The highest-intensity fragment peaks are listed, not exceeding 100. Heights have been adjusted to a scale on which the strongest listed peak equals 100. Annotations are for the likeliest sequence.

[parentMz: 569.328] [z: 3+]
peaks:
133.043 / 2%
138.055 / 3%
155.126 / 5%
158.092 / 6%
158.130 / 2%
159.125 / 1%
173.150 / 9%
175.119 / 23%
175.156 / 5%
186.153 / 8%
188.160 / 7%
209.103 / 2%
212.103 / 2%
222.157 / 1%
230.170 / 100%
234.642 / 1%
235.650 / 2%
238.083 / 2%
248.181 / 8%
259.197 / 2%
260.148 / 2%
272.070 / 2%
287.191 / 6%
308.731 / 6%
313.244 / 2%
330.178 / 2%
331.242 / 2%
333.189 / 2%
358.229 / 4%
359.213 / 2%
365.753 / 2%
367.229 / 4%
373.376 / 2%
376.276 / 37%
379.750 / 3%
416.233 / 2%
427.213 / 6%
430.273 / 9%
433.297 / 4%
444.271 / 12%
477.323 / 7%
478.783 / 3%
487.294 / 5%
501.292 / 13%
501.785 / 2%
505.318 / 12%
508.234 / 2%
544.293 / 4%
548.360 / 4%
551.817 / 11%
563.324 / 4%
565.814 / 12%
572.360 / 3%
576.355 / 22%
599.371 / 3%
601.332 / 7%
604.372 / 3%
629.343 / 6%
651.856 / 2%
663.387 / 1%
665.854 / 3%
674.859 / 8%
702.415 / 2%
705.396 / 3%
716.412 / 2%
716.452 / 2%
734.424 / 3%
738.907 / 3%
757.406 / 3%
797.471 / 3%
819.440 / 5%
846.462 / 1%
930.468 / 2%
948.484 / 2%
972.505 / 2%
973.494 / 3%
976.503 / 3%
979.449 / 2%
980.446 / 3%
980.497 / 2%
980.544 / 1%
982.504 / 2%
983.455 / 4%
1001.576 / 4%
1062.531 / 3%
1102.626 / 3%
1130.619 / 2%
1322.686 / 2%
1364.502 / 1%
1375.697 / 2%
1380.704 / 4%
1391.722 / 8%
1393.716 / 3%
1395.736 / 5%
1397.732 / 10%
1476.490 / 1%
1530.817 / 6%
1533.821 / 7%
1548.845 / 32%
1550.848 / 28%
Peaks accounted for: 230.17 whole tag, 376.28 y1, 576.36 y3, 501.29 b5^2, 505.32 y2, 565.81 b6^2, 444.27 b4^2, 601.33 b7^2, 287.19 b1, 819.44 y5, 1001.58 b5, 563.32 prec-H2O^3, 1062.53 y7, 379.75 b3^2, 665.85 b8^2, 705.40 y4, 1102.63 a6, 1130.62 b6, 948.48 y6, 259.20 a1, 930.47 y6-H2O
Candidate peptides:
  (tmt)-GK(tmt)NENEAEK(tmt) - 99%
PTMs: a TMT 6/10/11-plex tag on the N-terminus, a TMT 6/10/11-plex tag on K2 and a TMT 6/10/11-plex tag on K9; Molecular formula: C64[13C]12H127N16[15N]3O24; Calculated monoisotopic mass: 1704.9615 Da; Precursor neutral mass: 1704.962 Da; Order not shown by the fragments: none

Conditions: For digestion, trypsin was used. Run on Q Exactive HF. Note that fragments of known charge are reported as if singly charged.